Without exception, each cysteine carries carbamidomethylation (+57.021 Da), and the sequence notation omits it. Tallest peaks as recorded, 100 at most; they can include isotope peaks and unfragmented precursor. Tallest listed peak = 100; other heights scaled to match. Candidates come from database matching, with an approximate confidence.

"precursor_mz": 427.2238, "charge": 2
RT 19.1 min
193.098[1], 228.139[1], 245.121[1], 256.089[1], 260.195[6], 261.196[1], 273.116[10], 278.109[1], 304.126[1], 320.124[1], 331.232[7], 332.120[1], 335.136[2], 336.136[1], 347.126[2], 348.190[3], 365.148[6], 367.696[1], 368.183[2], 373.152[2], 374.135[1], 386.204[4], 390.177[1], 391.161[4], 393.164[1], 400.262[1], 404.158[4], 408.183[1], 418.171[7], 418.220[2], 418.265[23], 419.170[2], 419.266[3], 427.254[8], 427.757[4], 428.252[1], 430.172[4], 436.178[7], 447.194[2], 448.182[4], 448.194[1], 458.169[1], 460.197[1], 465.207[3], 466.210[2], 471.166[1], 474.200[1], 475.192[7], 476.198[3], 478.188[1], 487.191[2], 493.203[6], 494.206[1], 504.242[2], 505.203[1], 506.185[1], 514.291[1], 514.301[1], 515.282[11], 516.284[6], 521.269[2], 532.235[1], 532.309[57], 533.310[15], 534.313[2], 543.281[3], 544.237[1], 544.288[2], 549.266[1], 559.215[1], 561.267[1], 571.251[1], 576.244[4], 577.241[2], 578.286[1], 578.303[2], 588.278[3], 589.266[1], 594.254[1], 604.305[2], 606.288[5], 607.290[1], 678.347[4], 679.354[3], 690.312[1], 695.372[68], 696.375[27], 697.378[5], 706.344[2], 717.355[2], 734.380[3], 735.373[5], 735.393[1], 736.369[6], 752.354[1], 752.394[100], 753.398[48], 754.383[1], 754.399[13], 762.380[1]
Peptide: TYNGGTIK (confidence 50%); TYGNGTIK (confidence 15%)
Observed mass: 852.433 Da
Peak identities (best match): 260.20 y2, 261.20 y2 isotope, 335.14 YNG internal, 367.70 y7-H2O++, 368.18 y7-NH3++, 400.26 y4-H2O, 408.18 a4, 418.17 b4-H2O, 418.22 parent-H2O++, 418.27 y4, 419.17 b4-H2O isotope, 419.27 y4 isotope, 436.18 b4, 465.21 a5, 475.19 b5-H2O, 476.20 b5-H2O isotope, 493.20 b5, 494.21 b5 isotope, 576.24 b6-H2O, 594.25 b6, 690.31 b7-NH3, 734.38 y7-H2O, 735.37 y7-NH3, 752.39 y7, 753.40 y7 isotope, 754.40 y7 2nd isotope

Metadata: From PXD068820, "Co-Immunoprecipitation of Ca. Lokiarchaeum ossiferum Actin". The sample comes from Candidatus Lokiarchaeum ossiferum. The sample was digested using trypsin. Source instrument: timsTOF HT.